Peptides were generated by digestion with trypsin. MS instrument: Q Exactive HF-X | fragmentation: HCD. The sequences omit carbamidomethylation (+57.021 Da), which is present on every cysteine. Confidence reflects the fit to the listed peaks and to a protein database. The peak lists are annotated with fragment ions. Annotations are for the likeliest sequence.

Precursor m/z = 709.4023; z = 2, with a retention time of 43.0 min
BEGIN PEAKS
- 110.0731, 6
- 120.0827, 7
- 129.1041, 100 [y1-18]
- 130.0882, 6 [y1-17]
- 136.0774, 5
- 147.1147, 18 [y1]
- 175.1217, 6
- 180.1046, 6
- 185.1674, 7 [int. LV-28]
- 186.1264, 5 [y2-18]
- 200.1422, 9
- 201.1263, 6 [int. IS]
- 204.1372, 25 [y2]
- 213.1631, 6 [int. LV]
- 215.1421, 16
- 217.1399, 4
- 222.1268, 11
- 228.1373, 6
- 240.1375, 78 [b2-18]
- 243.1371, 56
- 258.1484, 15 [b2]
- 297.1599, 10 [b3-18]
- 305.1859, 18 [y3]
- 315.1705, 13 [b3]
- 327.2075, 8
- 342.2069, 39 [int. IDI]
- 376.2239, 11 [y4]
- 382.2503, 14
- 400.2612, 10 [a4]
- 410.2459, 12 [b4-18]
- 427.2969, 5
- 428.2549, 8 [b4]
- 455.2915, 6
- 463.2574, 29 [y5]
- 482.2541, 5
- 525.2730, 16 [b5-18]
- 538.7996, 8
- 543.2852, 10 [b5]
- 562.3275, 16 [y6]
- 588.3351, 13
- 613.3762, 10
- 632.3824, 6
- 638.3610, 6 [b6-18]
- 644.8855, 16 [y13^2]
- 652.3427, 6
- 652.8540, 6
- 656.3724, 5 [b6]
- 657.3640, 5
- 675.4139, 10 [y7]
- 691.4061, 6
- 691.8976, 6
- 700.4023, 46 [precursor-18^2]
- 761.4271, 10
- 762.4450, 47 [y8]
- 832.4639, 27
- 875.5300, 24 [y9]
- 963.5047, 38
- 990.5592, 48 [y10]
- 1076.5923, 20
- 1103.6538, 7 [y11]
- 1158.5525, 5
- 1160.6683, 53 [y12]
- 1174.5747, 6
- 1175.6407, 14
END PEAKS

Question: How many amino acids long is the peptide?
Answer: Length: 14 residues.

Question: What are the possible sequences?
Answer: EKGIDISLVSATGK
ID confidence: 90%

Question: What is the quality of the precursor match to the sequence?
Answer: The calculated m/z is 709.3985, so the error is +5.4 ppm.

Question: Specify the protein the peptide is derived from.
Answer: Dihydrolipoamide acetyltransferase component of pyruvate dehydrogenase complex (CKN69_11240, A0A7Z8G3R1, Carnobacterium divergens), residues 247 to 260 (not unique: other genes encoding it, 1).

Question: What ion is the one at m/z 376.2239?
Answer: The ion y4 accounts for m/z 376.2239: the last 4 residues (ATGK), charge 1+.